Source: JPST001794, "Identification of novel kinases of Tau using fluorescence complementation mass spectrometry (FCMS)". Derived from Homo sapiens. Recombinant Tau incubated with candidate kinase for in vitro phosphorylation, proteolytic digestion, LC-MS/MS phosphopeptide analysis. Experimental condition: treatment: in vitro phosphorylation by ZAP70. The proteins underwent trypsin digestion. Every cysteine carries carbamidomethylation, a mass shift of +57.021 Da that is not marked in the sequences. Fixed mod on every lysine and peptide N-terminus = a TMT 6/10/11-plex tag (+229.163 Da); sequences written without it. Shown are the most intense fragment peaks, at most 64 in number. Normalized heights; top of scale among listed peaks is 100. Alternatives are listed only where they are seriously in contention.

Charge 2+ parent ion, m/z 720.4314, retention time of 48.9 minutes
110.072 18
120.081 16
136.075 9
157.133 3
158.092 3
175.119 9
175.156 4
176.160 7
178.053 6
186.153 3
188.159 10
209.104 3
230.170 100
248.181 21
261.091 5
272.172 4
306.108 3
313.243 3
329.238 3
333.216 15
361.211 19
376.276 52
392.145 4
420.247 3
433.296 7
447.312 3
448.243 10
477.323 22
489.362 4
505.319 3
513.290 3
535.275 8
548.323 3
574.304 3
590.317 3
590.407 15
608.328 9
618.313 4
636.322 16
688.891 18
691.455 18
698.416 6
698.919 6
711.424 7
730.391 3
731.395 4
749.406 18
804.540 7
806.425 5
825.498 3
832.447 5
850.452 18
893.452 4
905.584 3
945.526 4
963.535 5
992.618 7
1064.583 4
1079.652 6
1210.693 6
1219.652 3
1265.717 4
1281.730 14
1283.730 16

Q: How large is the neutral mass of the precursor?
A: The calculation (m/z − 1.00728) × 2 returns 1438.848 Da.

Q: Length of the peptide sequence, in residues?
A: Residues: 9.

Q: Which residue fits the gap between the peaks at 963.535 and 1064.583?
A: A difference of 101.048 is observed; it matches threonine (T), residue mass 101.048.

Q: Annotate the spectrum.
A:
m/z 230.170: cleaved tag
m/z 333.216: a1
m/z 361.211: b1
m/z 376.276: y1
m/z 420.247: a2
m/z 448.243: b2
m/z 477.323: y2
m/z 535.275: b3
m/z 590.407: y3
m/z 608.328: a4
m/z 618.313: b4-H2O
m/z 636.322: b4
m/z 691.455: y4
m/z 711.424: p-H2O++
m/z 731.395: b5-H2O
m/z 749.406: b5
m/z 804.540: y5
m/z 832.447: b6-H2O
m/z 850.452: b6
m/z 905.584: y6
m/z 945.526: b7-H2O
m/z 963.535: b7
m/z 992.618: y7
m/z 1064.583: b8
m/z 1079.652: y8

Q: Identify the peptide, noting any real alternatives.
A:
- MSSTLTLTK, probability 99%

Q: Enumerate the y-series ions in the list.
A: y1, y2, y3, y4, y5, y6, y7 and y8.

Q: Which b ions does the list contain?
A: b1, b2, b3, b4, b5, b6, b7 and b8.